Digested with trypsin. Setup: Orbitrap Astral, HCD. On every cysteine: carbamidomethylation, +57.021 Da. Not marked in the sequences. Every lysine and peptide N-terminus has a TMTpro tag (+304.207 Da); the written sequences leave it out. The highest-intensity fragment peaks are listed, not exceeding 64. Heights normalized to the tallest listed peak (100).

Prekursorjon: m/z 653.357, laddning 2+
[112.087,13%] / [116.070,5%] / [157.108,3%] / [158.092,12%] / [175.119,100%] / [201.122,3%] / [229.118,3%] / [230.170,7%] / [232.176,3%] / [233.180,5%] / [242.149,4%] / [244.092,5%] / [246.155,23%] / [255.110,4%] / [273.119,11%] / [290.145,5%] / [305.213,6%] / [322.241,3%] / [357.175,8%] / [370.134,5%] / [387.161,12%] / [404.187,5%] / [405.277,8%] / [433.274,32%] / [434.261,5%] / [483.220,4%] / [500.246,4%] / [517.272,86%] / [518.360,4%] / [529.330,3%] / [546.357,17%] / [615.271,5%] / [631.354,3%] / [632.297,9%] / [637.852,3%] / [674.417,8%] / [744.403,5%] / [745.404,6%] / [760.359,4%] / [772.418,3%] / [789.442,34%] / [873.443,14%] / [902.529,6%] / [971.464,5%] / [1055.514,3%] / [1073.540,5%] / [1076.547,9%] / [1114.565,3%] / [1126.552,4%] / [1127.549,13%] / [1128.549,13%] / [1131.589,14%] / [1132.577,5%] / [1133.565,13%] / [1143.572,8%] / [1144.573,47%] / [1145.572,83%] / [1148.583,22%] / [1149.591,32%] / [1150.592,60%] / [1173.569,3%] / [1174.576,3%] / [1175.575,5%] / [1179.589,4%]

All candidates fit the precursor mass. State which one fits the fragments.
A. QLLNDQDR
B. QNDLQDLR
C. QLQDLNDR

QLQDLNDR, candidate C.

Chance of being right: 99%
Annotation: immonium R-NH3 112.09; y_1-H2O+ 157.11; y_1-NH3+ 158.09; y_1+ 175.12; internal DL-CO 201.12; internal DL 229.12; internal LQ 242.15; internal QD 244.09; y_2-NH3+ 273.12; y_2+ 290.15; cleaved tag 305.21; internal LQD 357.18; y_3-NH3+ 387.16; y_3+ 404.19; a_1+ 405.28; b_1+ 433.27; y_4-NH3+ 500.25; y_4+ 517.27; a_2+ 518.36; b_2-NH3+ 529.33; b_2+ 546.36; y_5-NH3+ 615.27; y_5+ 632.30; b_3+ 674.42; y_6+ 760.36; b_4-NH3+ 772.42; b_4+ 789.44; y_7+ 873.44; b_5+ 902.53; b_7-NH3+ 1114.57; b_7+ 1131.59